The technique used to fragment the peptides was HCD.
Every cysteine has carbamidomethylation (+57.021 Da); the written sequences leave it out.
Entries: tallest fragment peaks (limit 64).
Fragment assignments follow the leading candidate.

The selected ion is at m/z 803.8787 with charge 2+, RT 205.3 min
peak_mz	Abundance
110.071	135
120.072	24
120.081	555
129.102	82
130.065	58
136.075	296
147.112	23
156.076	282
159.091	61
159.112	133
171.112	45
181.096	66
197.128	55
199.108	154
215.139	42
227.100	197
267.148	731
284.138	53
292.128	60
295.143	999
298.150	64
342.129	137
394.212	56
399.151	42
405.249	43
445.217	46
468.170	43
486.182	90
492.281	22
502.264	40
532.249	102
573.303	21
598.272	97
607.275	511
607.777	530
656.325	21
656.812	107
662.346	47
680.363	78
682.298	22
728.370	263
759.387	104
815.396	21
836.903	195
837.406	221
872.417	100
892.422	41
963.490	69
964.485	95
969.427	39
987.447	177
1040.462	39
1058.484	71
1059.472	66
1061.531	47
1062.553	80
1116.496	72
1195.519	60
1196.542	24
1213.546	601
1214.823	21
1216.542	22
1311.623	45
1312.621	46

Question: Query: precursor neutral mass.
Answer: Take the m/z, subtract 1.00728, multiply what remains by 2, and you get 1605.743 Da.

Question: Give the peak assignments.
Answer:
mz,ion
156.08,y1
298.15,y3
445.22,y4
532.25,y5
728.37,y7
815.40,y8
872.42,y9
987.45,y10
1116.50,y11
1213.55,y12
607.28,y12 2+
1312.62,y13
656.81,y13 2+
295.14,b2
394.21,b3
598.27,y12-H2O 2+
267.15,a2
197.13,internal-VP
199.11,internal-PE-CO
227.10,internal-PE
342.13,internal-PED
399.15,internal-PEDG
486.18,internal-PEDGS
502.26,internal-PVSFA
573.30,internal-PVSFAA
110.07,Imm-H
120.08,Imm-F
607.78,y12 2+ iso1

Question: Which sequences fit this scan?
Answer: FFVPEDGSPVSFAAH
Est. probability: 99%

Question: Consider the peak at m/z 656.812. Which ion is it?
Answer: That peak, m/z 656.812, is y13 2+: the last 13 residues (VPEDGSPVSFAAH), charge 2+.

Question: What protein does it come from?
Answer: Rhomboid-related protein 2 (RHBDL2, Q9NX52), residues 236 to 250.